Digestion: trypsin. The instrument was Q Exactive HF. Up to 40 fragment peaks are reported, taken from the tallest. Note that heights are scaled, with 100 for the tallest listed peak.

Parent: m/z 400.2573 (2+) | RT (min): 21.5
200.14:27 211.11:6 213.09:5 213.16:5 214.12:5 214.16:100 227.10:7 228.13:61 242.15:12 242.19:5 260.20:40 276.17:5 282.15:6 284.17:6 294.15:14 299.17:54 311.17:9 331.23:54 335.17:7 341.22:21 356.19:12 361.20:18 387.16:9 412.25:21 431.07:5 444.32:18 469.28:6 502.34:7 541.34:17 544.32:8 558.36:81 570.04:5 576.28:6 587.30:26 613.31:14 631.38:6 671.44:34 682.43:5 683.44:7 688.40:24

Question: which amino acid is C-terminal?
Lysine (K).

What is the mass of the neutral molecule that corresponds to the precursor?
798.500 Da, calculated as (m/z − 1.00728) × 2.

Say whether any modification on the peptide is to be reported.
Modified: yes (carbamidomethylation on the N-terminus).

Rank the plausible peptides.
(cam)-ALNIALK
Reliability: 0.90

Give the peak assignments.
a2 (214.16) | y5 (558.36) | int(LN) (228.13) | int(NIA) (299.17) | y3 (331.23) | y2 (260.20) | y6 (671.44) | int(LN-CO) (200.14) | int(LNI) (341.22) | int(LNIA) (412.25) | y4 (444.32) | y5-NH3 (541.34) | b3 (356.19) | b2 (242.15) | b4 (469.28) | y2-H2O (242.19)

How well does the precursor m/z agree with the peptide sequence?
The error is +4.6 ppm relative to the theoretical m/z of 400.2554.